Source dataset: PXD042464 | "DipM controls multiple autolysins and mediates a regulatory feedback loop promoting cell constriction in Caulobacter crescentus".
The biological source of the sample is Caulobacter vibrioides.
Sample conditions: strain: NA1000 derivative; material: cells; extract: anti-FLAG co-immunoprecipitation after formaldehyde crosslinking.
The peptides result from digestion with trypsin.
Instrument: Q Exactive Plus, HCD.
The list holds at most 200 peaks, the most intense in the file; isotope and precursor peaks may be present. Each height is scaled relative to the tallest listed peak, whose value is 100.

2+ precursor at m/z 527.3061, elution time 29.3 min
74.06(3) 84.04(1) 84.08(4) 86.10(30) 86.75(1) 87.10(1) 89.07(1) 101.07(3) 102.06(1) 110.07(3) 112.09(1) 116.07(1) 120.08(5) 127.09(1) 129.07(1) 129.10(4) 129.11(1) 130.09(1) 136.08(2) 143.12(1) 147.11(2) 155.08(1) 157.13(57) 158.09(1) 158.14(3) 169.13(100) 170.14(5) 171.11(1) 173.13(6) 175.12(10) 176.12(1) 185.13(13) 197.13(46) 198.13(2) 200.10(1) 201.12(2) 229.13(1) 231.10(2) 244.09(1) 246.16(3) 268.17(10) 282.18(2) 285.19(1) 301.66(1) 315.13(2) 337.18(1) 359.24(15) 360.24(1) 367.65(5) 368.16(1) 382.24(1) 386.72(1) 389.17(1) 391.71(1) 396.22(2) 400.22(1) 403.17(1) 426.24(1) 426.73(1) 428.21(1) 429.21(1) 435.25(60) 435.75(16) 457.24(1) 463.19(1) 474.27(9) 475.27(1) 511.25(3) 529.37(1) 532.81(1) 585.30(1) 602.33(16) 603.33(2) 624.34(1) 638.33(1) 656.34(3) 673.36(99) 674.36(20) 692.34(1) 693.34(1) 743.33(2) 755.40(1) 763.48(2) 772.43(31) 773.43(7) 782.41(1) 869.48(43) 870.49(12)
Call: AIPVAQDIAR - very high, 99%
Modified residues: none
Chemical formula: C46H80N14O14
Theoretical neutral mass: 1052.5978 Da
Explained intensity: 92%
Backbone bonds with an ion: 8 of 9
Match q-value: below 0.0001
Source protein: Sulfite reductase, beta subunit (cysI, A0A0H3C5T3)
Residues: 428-437
Protein's organism: Caulobacter vibrioides
Observed mass: 1052.598 Da
Order taken from the database: A1-I2
Identified fragments: 175.12 y1, 246.16 y2, 359.24 y3, 474.27 y4, 602.33 y5, 301.66 y5 2+, 673.36 y6, 337.18 y6 2+, 772.43 y7, 386.72 y7 2+, 869.48 y8, 435.25 y8 2+, 185.13 b2, 282.18 b3, 158.09 y1-NH3, 229.13 y2-NH3, 457.24 y4-NH3, 585.30 y5-NH3, 656.34 y6-NH3, 755.40 y7-NH3, 426.24 y8-H2O 2+, 426.73 y8-NH3 2+, 157.13 a2, 143.12 int. VA-CO, 169.13 int. PV-CO, 171.11 int. VA, 197.13 int. PV, 200.10 int. AQ, 244.09 int. QD, 268.17 int. PVA, 315.13 int. AQD, 396.22 int. PVAQ, 428.21 int. AQDI, 511.25 int. PVAQD, 624.34 int. PVAQDI, 84.04 imm Q-NH3, 86.10 imm L/I, 101.07 imm Q, 112.09 imm R-NH3, 87.10 imm L/I 13C, 158.14 a2 13C, 170.14 int. PV-CO 13C, 176.12 y1 13C, 198.13 int. PV 13C, 360.24 y3 13C, 435.75 y8 2+ 13C, 475.27 y4 13C, 603.33 y5 13C, 674.36 y6 13C, 773.43 y7 13C, 870.49 y8 13C